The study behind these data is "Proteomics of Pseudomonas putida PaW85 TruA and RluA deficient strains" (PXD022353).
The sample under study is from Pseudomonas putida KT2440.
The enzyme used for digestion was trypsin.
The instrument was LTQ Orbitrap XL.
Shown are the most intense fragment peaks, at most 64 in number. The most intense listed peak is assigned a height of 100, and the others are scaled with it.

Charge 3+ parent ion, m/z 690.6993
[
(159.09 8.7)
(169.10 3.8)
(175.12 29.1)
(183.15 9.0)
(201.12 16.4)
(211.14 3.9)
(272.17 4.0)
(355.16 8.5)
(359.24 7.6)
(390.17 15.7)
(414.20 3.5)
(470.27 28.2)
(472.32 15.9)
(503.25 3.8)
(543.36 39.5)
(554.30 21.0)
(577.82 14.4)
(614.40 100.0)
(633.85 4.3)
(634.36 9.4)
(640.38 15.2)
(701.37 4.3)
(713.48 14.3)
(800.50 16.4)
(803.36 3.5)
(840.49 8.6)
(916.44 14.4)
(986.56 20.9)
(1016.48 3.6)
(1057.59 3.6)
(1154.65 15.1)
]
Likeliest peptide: LNGEPYELPAGESVAALLAR
Confidence: 0.99
Modifications: none | Chemical formula: C92H148N24O30 | Calculated monoisotopic mass: 2069.0793 Da | Mass error: -1.6 ppm | Matched intensity: 70% | Bond coverage: 11 of 19 | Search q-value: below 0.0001 | Protein match: Sulfur carrier protein ThiS (PP_5105, Q88CS5) | Precursor neutral mass: 2069.076 Da | Order taken from the database: L1-E4, P5-E7, G11-E12, S13-V14, L18-A19
Peak annotations:
- internal PA, 169.10
- y(1), 175.12
- internal LP-28, 183.15
- internal LP, 211.14
- internal PAGE, 355.16
- y(3), 359.24
- internal EPY, 390.17
- b(4), 414.20
- y(4), 472.32
- internal PYEL, 503.25
- y(5), 543.36
- y(12)^2+, 577.82
- y(6), 614.40
- y(8), 800.50
- b(7), 803.36
- b(8), 916.44
- y(10), 986.56
- y(11), 1057.59
- y(12), 1154.65